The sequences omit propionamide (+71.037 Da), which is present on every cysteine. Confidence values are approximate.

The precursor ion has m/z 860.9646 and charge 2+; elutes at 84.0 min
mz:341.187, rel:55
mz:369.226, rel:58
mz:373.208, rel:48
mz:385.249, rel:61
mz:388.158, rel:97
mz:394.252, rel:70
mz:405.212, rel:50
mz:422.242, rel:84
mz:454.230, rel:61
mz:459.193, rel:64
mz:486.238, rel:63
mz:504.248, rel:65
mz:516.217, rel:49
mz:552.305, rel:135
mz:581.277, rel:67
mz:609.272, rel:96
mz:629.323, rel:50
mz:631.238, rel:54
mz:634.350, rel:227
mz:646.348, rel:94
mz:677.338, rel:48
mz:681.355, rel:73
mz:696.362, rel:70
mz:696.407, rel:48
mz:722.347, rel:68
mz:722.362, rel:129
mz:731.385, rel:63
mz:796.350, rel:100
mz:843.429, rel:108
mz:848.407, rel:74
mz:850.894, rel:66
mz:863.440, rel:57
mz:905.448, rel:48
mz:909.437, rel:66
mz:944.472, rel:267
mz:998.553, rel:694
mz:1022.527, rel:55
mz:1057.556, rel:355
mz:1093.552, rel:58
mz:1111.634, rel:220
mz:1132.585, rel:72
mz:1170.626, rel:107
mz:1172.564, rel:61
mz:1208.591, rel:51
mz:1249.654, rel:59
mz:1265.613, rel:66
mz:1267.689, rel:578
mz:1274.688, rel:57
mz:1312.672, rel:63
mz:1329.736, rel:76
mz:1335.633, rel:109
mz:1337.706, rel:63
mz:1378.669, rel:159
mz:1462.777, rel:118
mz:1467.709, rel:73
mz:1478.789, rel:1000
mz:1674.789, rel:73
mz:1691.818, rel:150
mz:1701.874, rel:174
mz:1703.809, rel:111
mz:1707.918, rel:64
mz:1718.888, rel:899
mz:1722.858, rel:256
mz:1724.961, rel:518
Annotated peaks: 552.31 y(4)+, 843.43 y(6)+, 944.47 y(7)+, 1057.56 y(8)+, 1267.69 y(10)+, 634.35 y(10)++, 1478.79 y(12)+, 454.23 b(4)+, 731.39 y(12)-NH3++, 405.21 internal-YQL, 422.24 internal-LPNP
ID: ELPNPLLTYQLYEK [99%]
Modified residues: none; Molecular formula: C81H125N17O24; Error: +3.7 ppm; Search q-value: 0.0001; Protein: Rho GTPase-activating protein 32 (ARHGAP32, A7KAX9); Taxon: Homo sapiens; Order taken from the database: E1-L2, P3-N4, P5-L6, Y9-Q10, L11-K14

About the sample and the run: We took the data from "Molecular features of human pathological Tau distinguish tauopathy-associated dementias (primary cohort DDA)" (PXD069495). Sample organism: Homo sapiens. Experimental condition: material: cerebral cortex; clinical group: chronic traumatic encephalopathy; extract: sarkosyl-insoluble fraction. Digestion was done with trypsin. Measurements were performed with timsTOF Pro as the instrument.